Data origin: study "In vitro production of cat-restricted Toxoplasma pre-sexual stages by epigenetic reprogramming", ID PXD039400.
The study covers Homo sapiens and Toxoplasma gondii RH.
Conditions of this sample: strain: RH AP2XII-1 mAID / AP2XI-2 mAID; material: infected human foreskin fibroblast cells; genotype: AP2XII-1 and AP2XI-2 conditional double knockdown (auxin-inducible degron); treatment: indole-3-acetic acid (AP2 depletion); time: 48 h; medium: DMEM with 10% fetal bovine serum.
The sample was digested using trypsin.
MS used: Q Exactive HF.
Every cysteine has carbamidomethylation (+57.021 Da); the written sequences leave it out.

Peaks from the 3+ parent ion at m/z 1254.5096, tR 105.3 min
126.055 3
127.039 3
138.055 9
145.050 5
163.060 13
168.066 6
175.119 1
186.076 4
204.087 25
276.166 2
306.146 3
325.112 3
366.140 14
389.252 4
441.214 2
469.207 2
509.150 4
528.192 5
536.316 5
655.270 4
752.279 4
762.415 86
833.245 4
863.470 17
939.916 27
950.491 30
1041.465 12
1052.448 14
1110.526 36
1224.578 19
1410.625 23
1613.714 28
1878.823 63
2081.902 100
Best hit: TGFYGENCSTPEFLTR plus an N-glycan near 1882 Da; its composition is open, taking the precursor as the M+1 isotope peak (90%)
Precursor neutral mass: 3760.507 Da
Fragment matches:
126.055 3 ?
127.039 3 ?
138.055 9 HexNAc fragment
145.050 5 ?
163.060 13 ?
168.066 6 HexNAc-2H2O
175.119 1 y(1)
186.076 4 HexNAc-H2O
204.087 25 HexNAc
276.166 2 y(2)
306.146 3 b(3)
325.112 3 ?
366.140 14 HexHexNAc
389.252 4 y(3)
441.214 2 a(4)
469.207 2 b(4)
509.150 4 ?
528.192 5 Hex2HexNAc
536.316 5 y(4)
655.270 4 b(6)
752.279 4 b(7)-NH3
762.415 86 y(6)
833.245 4 ?
863.470 17 y(7)
939.916 27 Y0(2+)
950.491 30 y(8)
1041.465 12 Y1(2+)
1052.448 14 ?
1110.526 36 y(9)
1224.578 19 y(10)
1410.625 23 y(12)
1613.714 28 ?
1878.823 63 Y0
2081.902 100 Y1